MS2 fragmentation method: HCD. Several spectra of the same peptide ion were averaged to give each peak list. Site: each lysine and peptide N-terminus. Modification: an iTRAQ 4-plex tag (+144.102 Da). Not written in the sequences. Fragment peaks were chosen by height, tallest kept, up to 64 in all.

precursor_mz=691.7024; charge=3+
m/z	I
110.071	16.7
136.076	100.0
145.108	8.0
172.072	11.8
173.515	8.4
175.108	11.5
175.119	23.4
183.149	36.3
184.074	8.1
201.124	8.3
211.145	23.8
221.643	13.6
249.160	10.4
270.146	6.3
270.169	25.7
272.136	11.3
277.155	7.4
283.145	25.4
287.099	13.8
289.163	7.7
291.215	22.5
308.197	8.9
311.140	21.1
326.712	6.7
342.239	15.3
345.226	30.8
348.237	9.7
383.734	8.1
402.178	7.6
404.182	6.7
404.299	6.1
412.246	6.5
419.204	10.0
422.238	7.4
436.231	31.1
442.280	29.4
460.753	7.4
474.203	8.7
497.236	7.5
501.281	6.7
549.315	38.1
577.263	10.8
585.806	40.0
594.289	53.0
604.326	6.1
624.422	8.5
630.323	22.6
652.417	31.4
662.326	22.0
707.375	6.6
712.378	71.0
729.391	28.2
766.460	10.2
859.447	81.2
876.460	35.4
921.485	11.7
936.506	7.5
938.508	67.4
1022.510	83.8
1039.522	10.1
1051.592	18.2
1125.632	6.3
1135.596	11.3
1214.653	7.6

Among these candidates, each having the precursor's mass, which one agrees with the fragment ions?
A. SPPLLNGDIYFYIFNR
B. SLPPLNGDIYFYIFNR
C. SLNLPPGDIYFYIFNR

B, sequence SLPPLNGDIYFYIFNR.

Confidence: confident
Peaks accounted for: 175.119 = y1 +R, 289.163 = y2 +N, 436.231 = y3 +F, 549.315 = y4 +I, 712.378 = y5 +Y, 859.447 = y6 +F, 1022.510 = y7 +Y, 1135.596 = y8 +I, 921.485 = y15++, 345.226 = b2 +SL, 442.280 = b3 +P, 652.417 = b5 +PL, 766.460 = b6 +N, 938.508 = b8 +GD, 1051.592 = b9 +I, 1214.653 = b10 +Y, 272.136 = y2-NH3, 419.204 = y3-NH3, 624.422 = a5, 172.072 = internal-NG, 183.149 = internal-LP-CO, 211.145 = internal-LP, 249.160 = internal-IY-CO, 277.155 = internal-IY, 283.145 = internal-YF-CO, 287.099 = internal-NGD, 308.197 = internal-LPP, 311.140 = internal-YF, 422.238 = internal-PPLN, 474.203 = internal-YFY, 497.236 = internal-PLNGD, 594.289 = internal-PPLNGD, 136.076 = imm Y, 145.108 = whole tag